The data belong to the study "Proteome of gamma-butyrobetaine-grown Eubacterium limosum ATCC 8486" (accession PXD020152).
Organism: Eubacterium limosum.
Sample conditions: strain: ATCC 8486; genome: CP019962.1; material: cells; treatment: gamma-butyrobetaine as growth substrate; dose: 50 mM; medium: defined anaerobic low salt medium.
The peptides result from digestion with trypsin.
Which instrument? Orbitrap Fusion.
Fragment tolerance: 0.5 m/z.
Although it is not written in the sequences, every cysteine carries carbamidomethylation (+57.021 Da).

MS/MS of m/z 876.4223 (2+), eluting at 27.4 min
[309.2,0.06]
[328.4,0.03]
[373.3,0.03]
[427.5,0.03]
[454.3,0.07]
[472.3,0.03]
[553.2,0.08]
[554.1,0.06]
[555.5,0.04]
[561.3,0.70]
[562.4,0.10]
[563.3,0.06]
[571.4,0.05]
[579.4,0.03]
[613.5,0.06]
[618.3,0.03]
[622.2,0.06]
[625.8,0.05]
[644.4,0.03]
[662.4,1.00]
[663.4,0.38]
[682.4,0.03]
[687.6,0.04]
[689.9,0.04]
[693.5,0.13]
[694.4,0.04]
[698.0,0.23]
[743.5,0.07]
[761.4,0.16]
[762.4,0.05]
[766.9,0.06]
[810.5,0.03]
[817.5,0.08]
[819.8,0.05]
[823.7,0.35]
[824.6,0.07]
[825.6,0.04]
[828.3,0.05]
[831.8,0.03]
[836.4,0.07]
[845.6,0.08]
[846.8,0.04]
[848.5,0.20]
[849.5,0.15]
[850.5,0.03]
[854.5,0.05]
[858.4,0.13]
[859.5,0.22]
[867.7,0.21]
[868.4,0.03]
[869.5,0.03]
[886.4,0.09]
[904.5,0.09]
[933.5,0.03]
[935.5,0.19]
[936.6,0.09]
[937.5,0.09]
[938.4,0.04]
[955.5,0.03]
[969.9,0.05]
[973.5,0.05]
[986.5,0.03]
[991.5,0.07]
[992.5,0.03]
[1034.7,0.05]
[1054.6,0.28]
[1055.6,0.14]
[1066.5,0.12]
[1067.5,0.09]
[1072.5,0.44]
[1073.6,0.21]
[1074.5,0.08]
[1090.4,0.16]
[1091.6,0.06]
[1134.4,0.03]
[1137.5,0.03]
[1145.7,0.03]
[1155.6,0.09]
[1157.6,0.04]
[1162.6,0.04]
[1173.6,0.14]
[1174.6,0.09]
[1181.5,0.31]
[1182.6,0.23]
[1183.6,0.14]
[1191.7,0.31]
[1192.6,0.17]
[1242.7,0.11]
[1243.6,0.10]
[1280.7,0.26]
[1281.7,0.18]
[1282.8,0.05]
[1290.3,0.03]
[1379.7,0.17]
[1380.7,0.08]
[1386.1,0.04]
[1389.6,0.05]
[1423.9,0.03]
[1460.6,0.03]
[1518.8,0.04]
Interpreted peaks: y_5 = 561.3, y_6 = 662.4, y_7 = 761.4, y_8 = 848.5, y_9 = 935.5, y_10 = 1066.5, y_11 = 1181.5, y_12 = 1280.7, y_13 = 1379.7, b_4 = 373.3, b_5 = 472.3, b_6 = 571.4, b_8 = 817.5, b_9 = 904.5, b_10 = 991.5, b_11 = 1090.4, b_12 = 1191.7, b_14 = 1389.6, b_15 = 1518.8, y_6-H2O = 644.4, y_7-H2O = 743.5, b_5-H2O = 454.3, b_9-H2O = 886.4, b_10-H2O = 973.5, b_11-H2O = 1072.5, b_12-H2O = 1173.6, p-H2O(2+) = 867.7, y_5+i = 562.4, y_6+i = 663.4, y_7+i = 762.4, y_9+i = 936.6, b_10+i = 992.5, y_10+i = 1067.5, b_11-H2O+i = 1073.6, b_12-H2O+i = 1174.6, y_11+i = 1182.6, b_12+i = 1192.6, y_12+i = 1281.7, y_13+i = 1380.7
Suggested sequence: EGSVVVDMSSVTPTESK (almost certain)
Modifications: none
Chemical formula: C72H122N18O30S
Theoretical neutral mass: 1750.8295 Da
Precursor error: +0.3 ppm
Share of listed intensity explained: 61%
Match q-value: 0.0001
Residues the ladder does not order: E1-V4, P13-T14, S16-K17